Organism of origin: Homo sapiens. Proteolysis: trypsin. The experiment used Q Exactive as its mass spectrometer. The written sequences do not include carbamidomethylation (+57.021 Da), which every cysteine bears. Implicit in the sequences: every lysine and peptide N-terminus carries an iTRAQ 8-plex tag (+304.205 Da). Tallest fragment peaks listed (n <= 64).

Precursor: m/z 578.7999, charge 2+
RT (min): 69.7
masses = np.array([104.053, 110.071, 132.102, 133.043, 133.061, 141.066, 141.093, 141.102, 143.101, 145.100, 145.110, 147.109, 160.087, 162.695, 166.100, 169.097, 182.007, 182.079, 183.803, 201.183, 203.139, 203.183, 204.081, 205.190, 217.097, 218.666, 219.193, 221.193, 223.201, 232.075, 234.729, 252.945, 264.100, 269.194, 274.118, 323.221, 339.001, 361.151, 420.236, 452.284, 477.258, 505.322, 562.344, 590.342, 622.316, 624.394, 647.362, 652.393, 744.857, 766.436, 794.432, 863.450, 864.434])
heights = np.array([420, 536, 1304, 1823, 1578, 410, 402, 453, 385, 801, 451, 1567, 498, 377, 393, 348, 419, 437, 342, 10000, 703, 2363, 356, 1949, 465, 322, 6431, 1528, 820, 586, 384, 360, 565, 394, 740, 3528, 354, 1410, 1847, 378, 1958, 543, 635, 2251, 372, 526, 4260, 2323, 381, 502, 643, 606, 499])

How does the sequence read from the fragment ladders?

Neutral mass 1155.585 Da (precursor m/z 578.7999, 2+).

b series, read from the N-terminus, beginning at a proton (1.007):
b1 420.236: +419.229 = D with the terminal +304.21
b2 477.258: +57.022 = G
b3 590.342: +113.084 = L/I
b4 647.362: +57.020 = G
b5 794.432: +147.070 = F
Gap between the last b ion and the whole peptide (MH+, less water): 344.15 = an unassigned stretch

Reading, N- to C-terminus: DGLGF<gap 344.15> (unresolved stretches are given as masses). L is written for L/I.

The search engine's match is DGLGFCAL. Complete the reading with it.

344.15 = C[Carbamidomethyl]AL (calculated 344.152)
The peptide's calculated mass is 1155.590 Da.

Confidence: confident, 99%
What each peak is: y1 = 132.10, immonium C(cam) = 133.04, y2 = 203.14, b1 = 420.24, b2 = 477.26, a3 = 562.34, b3 = 590.34, b4 = 647.36, a5 = 766.44, b5 = 794.43